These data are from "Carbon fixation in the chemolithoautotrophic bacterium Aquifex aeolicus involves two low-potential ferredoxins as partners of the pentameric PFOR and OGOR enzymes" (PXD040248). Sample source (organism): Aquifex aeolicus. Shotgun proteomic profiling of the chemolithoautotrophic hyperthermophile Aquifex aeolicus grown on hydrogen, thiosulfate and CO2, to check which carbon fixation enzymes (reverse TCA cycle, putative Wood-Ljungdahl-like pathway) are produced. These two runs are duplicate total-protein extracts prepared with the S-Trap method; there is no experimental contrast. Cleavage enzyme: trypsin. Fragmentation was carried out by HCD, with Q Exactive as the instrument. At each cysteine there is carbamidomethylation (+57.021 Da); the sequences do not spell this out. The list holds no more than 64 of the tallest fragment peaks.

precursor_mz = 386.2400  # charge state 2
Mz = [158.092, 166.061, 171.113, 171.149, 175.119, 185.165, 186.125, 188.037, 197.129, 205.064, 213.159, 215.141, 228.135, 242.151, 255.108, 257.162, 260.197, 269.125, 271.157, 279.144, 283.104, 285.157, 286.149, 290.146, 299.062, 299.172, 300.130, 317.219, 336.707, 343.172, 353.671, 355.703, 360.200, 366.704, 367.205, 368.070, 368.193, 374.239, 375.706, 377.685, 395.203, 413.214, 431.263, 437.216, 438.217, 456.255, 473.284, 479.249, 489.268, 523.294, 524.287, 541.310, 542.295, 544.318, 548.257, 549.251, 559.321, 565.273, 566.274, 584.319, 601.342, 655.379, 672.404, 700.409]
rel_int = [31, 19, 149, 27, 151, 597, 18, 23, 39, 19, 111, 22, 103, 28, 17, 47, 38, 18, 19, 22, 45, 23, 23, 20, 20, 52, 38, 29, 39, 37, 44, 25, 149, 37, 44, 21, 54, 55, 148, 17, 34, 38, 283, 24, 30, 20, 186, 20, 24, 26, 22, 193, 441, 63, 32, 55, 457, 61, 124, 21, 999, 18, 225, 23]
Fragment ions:
260.197: y2 +LK
317.219: y3 +G
374.239: y4 +G
431.263: y5 +G
559.321: y6 +Q
672.404: y7 +I
336.707: y7^2
213.159: b2 +VI
542.295: y6-NH3
655.379: y7-NH3
185.165: a2
285.157: int. GGGL
300.130: int. QGGG
Potential peptides:
- VIQGGGLK (99%)
Modifications: none
Precursor mass error: +0.5 ppm
Organism: Aquifex aeolicus
Likely co-fragmented peptide: AVGAIGQR, charge 2, m/z 386.23; its peaks: b2 171.113, y1 175.119, b3 228.135, b4 299.172, y3 360.200, y4 473.284, y5 544.318, y6 601.342, y7 700.409